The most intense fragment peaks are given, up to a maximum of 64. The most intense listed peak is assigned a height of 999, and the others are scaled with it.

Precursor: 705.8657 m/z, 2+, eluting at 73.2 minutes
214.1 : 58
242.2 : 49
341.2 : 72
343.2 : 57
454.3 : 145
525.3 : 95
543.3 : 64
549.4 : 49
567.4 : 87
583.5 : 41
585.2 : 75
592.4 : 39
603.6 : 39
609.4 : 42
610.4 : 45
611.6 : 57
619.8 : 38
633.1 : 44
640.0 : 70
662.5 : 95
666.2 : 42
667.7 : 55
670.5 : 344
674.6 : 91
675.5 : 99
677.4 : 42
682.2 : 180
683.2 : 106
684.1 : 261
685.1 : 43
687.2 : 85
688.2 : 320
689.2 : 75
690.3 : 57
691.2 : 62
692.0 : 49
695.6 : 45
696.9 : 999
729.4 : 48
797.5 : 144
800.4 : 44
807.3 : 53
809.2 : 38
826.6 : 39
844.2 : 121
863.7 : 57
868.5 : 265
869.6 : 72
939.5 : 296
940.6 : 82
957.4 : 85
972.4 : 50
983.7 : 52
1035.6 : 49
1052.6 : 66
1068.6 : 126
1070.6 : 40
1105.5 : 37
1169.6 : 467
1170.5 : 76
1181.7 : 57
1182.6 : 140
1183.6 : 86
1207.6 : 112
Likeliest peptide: (cam)-LATEAADDILHGK - 65%; else something else - 35%
Measured neutral mass: 1409.717 Da
Peak labels: [(341.2, "y3"), (567.4, "y5"), (797.5, "y7"), (868.5, "y8"), (939.5, "y9"), (1068.6, "y10"), (1169.6, "y11"), (242.2, "b2"), (343.2, "b3"), (543.3, "b5"), (729.4, "b7"), (957.4, "b9"), (1070.6, "b10"), (1207.6, "b11"), (549.4, "y5-H2O"), (525.3, "b5-H2O"), (1052.6, "b10-H2O"), (214.1, "a2"), (454.3, "y4 or b4-H2O"), (696.9, "parent-H2O^2"), (869.6, "y8 M+1"), (940.6, "y9 M+1"), (1170.5, "y11 M+1")]

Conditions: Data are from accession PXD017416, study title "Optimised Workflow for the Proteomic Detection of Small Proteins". Sample species: Bacillus subtilis subsp. subtilis str. 168. It compares small protein enrichment on small-pore solid phase material, alternative proteases to trypsin (Lys-C, Arg-C, chymotrypsin) and a proteogenomic search database, and applies the protocol to cells grown under 14 conditions. Recorded for this sample: strain: 168 trp+; material: cells; extract: Lys-C digest; method: LTQ Orbitrap Elite, CID. The peptides result from digestion with trypsin. How were the ions fragmented? By CID. Fragment masses are of low resolution, good to about 0.5 m/z.